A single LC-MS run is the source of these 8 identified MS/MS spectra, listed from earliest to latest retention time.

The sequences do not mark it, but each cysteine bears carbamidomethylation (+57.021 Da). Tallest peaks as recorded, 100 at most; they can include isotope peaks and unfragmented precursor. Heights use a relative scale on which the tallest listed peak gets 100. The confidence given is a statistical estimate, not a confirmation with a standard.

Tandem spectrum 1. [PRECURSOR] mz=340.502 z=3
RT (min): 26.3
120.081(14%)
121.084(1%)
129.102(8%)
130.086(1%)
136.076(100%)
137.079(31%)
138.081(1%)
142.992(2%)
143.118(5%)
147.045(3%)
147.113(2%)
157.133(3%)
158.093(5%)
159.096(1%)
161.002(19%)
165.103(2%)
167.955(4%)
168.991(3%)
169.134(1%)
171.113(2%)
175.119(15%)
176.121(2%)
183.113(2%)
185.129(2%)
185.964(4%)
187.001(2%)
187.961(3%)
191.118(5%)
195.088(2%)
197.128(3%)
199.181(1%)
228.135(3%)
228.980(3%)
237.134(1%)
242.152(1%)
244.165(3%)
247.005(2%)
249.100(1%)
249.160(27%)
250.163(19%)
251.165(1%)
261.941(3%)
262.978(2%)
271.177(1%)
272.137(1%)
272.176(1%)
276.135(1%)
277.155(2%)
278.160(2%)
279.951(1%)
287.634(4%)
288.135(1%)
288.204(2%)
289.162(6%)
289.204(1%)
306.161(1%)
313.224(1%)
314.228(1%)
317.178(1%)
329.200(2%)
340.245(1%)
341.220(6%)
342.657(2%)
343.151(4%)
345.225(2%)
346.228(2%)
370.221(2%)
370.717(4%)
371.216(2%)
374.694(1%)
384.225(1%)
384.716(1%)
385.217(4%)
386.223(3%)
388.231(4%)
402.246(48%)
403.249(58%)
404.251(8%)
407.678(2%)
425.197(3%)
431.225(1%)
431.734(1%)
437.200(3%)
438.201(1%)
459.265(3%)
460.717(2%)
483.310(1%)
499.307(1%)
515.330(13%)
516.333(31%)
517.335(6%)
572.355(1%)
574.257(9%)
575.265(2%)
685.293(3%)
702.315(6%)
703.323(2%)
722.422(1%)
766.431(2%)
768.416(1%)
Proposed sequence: VAFQHMMR
Confidence: very high
Cleavages seen: 7 of 7; Measured neutral mass: 1018.484 Da; Order taken from the database: none
Fragment assignments: 175.119 (y1); 120.081 (imm(F)); 574.257 (y4); 702.315 (y5); 143.118 (a2); 158.093 (y1-NH3); 343.151 (y5-NH3++); 287.634 (y4++); 437.200 (y3); 425.197 (y6++); 685.293 (y5-NH3); 176.121 (y1 13C); 171.113 (b2); 460.717 (y7++); 575.265 (y4 13C); 703.323 (y5 13C); 306.161 (y2); 438.201 (y3 13C); 121.084 (imm(F) 13C); 159.096 (y1-NH3 13C); 288.135 (y4++ 13C)
Probably co-isolated: QLIVHGHIAVGGR [z=4] - 242.152 (b2); 289.162 (y3); 388.231 (y4); 459.265 (y5); 572.355 (y6); 766.431 (y8)

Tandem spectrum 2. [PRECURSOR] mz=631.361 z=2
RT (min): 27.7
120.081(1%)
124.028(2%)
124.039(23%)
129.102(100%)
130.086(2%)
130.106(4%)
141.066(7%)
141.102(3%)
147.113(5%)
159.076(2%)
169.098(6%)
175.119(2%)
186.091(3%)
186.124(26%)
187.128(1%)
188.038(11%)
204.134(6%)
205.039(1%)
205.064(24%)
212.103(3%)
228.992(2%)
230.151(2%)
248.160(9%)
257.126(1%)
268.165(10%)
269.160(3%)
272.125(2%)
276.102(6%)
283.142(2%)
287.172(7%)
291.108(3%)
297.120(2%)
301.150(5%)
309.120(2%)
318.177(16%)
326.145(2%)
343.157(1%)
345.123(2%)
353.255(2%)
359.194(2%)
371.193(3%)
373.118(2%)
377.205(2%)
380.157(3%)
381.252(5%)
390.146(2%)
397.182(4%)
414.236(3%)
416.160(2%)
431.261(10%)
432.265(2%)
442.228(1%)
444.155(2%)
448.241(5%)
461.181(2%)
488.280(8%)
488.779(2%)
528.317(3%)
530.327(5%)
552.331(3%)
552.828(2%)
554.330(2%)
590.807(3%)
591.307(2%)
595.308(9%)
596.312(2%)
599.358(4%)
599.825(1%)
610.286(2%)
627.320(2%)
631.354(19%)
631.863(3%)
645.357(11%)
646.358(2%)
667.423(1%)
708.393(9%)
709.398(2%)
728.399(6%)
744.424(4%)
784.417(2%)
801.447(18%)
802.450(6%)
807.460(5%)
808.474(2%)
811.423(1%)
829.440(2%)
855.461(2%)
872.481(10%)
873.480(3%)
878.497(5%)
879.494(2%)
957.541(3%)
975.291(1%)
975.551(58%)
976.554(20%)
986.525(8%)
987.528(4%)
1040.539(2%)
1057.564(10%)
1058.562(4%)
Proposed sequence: TGKPAVIFAETK
Confidence: very high
Cleavages seen: 10 of 11; Measured neutral mass: 1260.707 Da; Order taken from the database: T1-G2
Fragment assignments: 129.102 (y1-H2O); 975.551 (y9); 976.554 (y9 13C); 268.165 (int PAV); 708.393 (y6); 248.160 (y2); 595.308 (y5); 488.280 (y9++); 287.172 (b3); 141.066 (b2-H2O); 448.241 (y4); 807.460 (y7); 878.497 (y8); 381.252 (int PAVI); 147.113 (y1); 599.358 (int PAVIFA); 130.106 (y1-H2O 13C); 552.331 (y10++); 957.541 (y9-H2O); 269.160 (b3-H2O); 528.317 (int PAVIF); 554.330 (b6); 359.194 (y3-H2O); 488.779 (y9++ 13C); 709.398 (y6 13C); 596.312 (y5 13C); 130.086 (y1-NH3); 552.828 (y10++ 13C); 879.494 (y8 13C); 159.076 (b2); 377.205 (y3); 230.151 (y2-H2O); 120.081 (imm(F))

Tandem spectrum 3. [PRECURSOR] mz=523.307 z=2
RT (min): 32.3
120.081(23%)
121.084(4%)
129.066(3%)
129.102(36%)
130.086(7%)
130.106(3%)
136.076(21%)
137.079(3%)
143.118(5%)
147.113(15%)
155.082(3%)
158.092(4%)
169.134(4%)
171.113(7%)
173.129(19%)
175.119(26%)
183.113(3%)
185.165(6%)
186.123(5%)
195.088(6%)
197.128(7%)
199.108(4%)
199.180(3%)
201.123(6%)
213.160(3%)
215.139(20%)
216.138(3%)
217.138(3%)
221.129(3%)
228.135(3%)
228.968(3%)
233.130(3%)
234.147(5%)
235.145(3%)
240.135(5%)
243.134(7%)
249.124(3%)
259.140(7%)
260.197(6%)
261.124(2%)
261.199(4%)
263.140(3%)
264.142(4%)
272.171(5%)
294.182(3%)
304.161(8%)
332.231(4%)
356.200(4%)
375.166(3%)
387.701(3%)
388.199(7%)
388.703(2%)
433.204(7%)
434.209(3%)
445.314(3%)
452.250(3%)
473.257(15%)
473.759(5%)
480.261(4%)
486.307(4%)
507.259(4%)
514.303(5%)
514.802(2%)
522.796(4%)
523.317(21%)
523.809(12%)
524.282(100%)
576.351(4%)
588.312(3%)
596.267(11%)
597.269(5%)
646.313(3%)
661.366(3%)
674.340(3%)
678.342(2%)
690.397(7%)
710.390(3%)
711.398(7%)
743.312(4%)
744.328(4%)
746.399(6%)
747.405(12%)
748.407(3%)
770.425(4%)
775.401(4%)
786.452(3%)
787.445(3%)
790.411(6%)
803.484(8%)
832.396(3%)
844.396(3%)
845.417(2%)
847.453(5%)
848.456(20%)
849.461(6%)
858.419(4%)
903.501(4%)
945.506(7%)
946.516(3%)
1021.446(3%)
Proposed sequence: ELLNMIGKK
Confidence: very high
Cleavages seen: 6 of 8; Measured neutral mass: 1044.599 Da; Order taken from the database: E1-L2, G7-K8
Fragment assignments: 129.102 (y1-H2O); 215.139 (a2); 147.113 (y1); 803.484 (y7); 130.086 (y1-NH3); 690.397 (y6); 243.134 (b2); 514.303 (parent-H2O++); 332.231 (y3); 576.351 (y5); 445.314 (y4); 130.106 (y1-H2O 13C); 786.452 (y7-NH3); 452.250 (b4-H2O); 514.802 (parent-H2O++ 13C)

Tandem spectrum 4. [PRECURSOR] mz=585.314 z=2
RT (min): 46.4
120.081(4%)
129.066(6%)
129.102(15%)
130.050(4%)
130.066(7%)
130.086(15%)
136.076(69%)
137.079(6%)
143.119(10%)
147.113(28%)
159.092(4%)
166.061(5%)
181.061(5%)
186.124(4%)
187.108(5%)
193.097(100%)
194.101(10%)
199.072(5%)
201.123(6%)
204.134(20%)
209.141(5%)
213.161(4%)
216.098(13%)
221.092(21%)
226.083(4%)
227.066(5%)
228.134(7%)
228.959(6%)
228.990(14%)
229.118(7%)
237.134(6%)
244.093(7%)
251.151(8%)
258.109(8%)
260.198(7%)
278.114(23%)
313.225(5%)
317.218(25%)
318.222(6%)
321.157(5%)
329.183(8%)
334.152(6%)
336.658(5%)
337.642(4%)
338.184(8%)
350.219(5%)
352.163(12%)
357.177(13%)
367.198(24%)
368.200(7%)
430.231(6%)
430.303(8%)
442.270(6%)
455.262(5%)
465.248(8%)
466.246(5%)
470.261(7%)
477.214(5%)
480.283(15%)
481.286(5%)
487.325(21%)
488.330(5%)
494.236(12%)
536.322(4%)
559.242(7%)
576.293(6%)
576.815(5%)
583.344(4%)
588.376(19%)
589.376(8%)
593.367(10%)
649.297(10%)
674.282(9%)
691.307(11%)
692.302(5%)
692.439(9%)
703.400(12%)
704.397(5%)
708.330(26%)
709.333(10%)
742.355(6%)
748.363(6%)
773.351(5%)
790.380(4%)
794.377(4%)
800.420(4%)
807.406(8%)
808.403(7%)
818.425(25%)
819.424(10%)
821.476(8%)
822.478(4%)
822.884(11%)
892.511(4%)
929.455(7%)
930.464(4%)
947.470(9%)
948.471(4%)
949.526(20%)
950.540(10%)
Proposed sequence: GYGAEVILYGK
Confidence: very high
Cleavages seen: 9 of 10; Measured neutral mass: 1168.613 Da; Order taken from the database: G1-Y2
Fragment assignments: 193.097 (a2); 136.076 (imm(Y)); 147.113 (y1); 367.198 (y3); 278.114 (b3); 221.092 (b2); 949.526 (y9); 204.134 (y2); 480.283 (y4); 130.086 (y1-NH3); 129.102 (y1-H2O); 194.101 (a2 13C); 593.367 (y5); 692.439 (y6); 821.476 (y7); 258.109 (int GAE); 368.200 (y3 13C); 559.242 (b6-H2O); 137.079 (imm(Y) 13C); 481.286 (y4 13C); 187.108 (y2-NH3); 186.124 (y2-H2O); 822.478 (y7 13C); 892.511 (y8)
Probably co-isolated: NELHVDVEDDTGIGIK [z=3] - 244.093 (b2); 260.198 (y2); 317.218 (y3); 357.177 (b3); 430.303 (y4); 487.325 (y5); 494.236 (b4); 588.376 (y6); 703.400 (y7); 708.330 (b6); 818.425 (y8); 947.470 (y9)

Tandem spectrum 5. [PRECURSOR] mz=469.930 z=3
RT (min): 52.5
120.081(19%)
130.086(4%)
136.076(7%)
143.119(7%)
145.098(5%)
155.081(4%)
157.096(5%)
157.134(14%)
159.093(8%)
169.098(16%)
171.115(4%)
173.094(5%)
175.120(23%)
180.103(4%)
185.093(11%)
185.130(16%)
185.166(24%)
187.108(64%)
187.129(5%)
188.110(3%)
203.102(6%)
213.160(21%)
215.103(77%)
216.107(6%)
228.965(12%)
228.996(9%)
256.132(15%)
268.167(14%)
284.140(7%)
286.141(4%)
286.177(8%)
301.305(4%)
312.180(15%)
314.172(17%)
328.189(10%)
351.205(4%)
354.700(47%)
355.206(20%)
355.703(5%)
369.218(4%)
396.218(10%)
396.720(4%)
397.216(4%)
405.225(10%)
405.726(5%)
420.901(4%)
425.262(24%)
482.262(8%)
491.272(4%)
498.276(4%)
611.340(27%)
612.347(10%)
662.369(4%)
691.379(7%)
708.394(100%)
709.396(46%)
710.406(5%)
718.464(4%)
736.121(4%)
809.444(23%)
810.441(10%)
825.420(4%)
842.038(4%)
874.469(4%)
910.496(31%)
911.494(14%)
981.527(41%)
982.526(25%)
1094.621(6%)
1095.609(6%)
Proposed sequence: VDVLATTPWLHR
Confidence: very high
Cleavages seen: 10 of 11; Measured neutral mass: 1406.768 Da; Order taken from the database: V1-D2
Fragment assignments: 708.394 (y5); 215.103 (b2); 187.108 (a2); 354.700 (y5++); 709.396 (y5 13C); 981.527 (y8); 910.496 (y7); 611.340 (y4); 982.526 (y8 13C); 185.166 (int VL-CO); 425.262 (y3); 175.120 (y1); 809.444 (y6); 213.160 (int VL); 314.172 (b3); 185.130 (int LA); 312.180 (y2); 911.494 (y7 13C); 157.134 (int LA-CO); 185.093 (int TT-H2O); 612.347 (y4 13C); 405.225 (y6++); 810.441 (y6 13C); 396.218 (y6-H2O++); 328.189 (int DVL); 286.177 (a3); 482.262 (y8-H2O++); 159.093 (imm(W)); 284.140 (int PW); 691.379 (y5-NH3); 203.102 (int TT); 1094.621 (y9); 216.107 (b2 13C); 173.094 (int AT); 405.726 (y6++ 13C); 710.406 (y5 13C2); 145.098 (int AT-CO); 491.272 (y8++); 498.276 (int TPWL); 155.081 (int AT-H2O); 396.720 (y6-H2O++ 13C); 188.110 (a2 13C)

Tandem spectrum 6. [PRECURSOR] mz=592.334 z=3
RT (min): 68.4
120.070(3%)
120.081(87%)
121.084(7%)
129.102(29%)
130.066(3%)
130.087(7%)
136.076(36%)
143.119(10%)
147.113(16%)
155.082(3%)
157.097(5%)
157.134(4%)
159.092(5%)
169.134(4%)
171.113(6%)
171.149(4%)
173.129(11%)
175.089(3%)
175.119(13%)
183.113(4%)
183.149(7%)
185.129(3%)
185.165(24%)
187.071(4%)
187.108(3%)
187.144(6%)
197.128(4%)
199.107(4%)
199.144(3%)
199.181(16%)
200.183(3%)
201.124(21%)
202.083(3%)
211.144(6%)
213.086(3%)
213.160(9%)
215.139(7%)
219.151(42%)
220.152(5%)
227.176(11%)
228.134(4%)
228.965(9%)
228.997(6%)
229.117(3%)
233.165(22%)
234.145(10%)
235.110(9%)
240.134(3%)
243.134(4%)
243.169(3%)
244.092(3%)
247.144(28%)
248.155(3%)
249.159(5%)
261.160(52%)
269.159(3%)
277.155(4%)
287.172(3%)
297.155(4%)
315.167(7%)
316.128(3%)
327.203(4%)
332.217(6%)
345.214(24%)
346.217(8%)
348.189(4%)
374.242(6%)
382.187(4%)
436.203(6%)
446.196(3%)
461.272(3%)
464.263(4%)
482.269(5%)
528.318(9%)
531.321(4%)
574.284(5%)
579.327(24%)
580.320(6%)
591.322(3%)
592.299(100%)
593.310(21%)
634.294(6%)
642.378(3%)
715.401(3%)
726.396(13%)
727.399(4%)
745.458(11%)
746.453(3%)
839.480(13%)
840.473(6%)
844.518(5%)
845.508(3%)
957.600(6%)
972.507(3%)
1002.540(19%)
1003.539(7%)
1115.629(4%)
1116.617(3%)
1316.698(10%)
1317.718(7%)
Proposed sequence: FVVLGGSLYLFPHPTK
Confidence: very high
Cleavages seen: 11 of 15; Measured neutral mass: 1773.980 Da; Order taken from the database: F1-V2, G5-S7, P14-T15
Fragment assignments: 120.081 (imm(F)); 219.151 (a2); 136.076 (imm(Y)); 129.102 (y1-H2O); 247.144 (b2); 345.214 (y3); 579.327 (y5); 1002.540 (y8); 147.113 (y1); 726.396 (y6); 839.480 (y7); 1316.698 (y12); 346.217 (y3 13C); 130.087 (y1-NH3); 1003.539 (y8 13C); 121.084 (imm(F) 13C); 315.167 (int LGGS); 482.269 (y4); 220.152 (a2 13C); 727.399 (y6 13C); 382.187 (int FPH); 228.134 (int LGG); 327.203 (y3-H2O); 1115.629 (y9); 464.263 (y4-H2O); 715.401 (y13++); 202.083 (int GGS)

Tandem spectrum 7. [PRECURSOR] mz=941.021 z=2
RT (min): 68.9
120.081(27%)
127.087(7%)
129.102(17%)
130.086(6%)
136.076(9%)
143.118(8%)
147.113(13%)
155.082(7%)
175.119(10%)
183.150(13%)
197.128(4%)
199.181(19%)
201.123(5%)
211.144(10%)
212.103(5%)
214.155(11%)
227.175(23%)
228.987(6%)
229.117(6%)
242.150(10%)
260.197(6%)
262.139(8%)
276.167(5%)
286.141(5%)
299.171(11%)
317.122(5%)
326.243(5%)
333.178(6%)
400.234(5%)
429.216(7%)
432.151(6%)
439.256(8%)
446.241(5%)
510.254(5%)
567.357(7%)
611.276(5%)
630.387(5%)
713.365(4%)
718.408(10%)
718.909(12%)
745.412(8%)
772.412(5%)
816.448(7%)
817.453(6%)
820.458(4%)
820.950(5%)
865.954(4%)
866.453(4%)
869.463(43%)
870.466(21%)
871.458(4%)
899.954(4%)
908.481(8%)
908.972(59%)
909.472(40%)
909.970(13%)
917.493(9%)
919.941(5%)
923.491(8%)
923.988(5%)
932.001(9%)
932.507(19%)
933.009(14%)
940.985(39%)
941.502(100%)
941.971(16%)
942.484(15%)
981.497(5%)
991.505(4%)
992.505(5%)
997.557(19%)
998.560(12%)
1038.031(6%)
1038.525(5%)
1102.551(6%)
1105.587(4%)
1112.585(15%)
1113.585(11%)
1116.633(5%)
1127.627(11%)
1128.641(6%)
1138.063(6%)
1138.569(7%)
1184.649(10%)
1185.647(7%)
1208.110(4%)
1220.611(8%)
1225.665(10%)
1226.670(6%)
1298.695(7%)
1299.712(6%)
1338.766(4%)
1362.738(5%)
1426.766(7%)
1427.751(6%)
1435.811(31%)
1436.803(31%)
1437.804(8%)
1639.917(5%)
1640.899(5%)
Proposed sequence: LIVEGANGPLTADADAILK
Confidence: very high
Cleavages seen: 12 of 18; Measured neutral mass: 1880.027 Da; Order taken from the database: G5-A6, P9-L10, A14-I17
Fragment assignments: 227.175 (b2); 932.507 (parent-NH3++); 199.181 (a2); 129.102 (y1-H2O); 933.009 (parent-NH3++ 13C); 147.113 (y1); 1127.627 (y11); 1184.649 (y12); 932.001 (parent-H2O++); 917.493 (y9); 745.412 (y7); 1426.766 (y15); 816.448 (y8); 1185.647 (y12 13C); 1298.695 (y13); 130.086 (y1-NH3); 260.197 (y2); 817.453 (y8 13C); 630.387 (y6); 326.243 (b3)

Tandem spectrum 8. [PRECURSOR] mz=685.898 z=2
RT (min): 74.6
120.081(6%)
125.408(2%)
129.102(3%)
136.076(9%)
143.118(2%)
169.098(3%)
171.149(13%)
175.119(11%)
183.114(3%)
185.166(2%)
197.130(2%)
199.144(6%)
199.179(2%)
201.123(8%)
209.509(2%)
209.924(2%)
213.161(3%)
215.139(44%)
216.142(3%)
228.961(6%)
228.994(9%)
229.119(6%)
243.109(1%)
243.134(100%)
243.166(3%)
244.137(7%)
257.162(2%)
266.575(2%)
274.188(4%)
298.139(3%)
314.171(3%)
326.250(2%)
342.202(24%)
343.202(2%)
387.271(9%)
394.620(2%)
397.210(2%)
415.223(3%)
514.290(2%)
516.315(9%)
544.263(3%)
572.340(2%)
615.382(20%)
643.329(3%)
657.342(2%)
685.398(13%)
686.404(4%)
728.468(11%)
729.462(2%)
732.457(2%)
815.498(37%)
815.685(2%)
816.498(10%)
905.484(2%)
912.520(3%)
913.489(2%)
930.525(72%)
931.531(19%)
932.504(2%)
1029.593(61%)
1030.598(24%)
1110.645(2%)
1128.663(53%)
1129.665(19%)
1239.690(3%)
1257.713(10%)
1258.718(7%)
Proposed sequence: LEVVDSLVELVR
Confidence: very high
Cleavages seen: 11 of 11; Measured neutral mass: 1369.781 Da; Order taken from the database: none
Fragment assignments: 243.134 (b2); 930.525 (y8); 1029.593 (y9); 1128.663 (y10); 215.139 (a2); 815.498 (y7); 1030.598 (y9 13C); 342.202 (b3); 615.382 (y5); 931.531 (y8 13C); 1129.665 (y10 13C); 171.149 (int VV-CO); 175.119 (y1); 728.468 (y6); 816.498 (y7 13C); 1257.713 (y11); 387.271 (y3); 516.315 (y4); 201.123 (int SL); 1258.718 (y11 13C); 244.137 (b2 13C); 229.119 (int EV); 199.144 (int VV); 274.188 (y2); 912.520 (y8-H2O); 213.161 (int LV); 643.329 (b6); 314.171 (int VVD); 1239.690 (y11-H2O); 216.142 (a2 13C); 183.114 (int SL-H2O); 1110.645 (y10-H2O); 185.166 (int LV-CO); 343.202 (b3 13C); 257.162 (y2-NH3)

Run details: The sample: organism: Metallosphaera javensis; material: whole cells; treatment: none (host monoculture). Protease for the digest: trypsin. Instrument: Orbitrap Exploris 480 (fragmentation by HCD).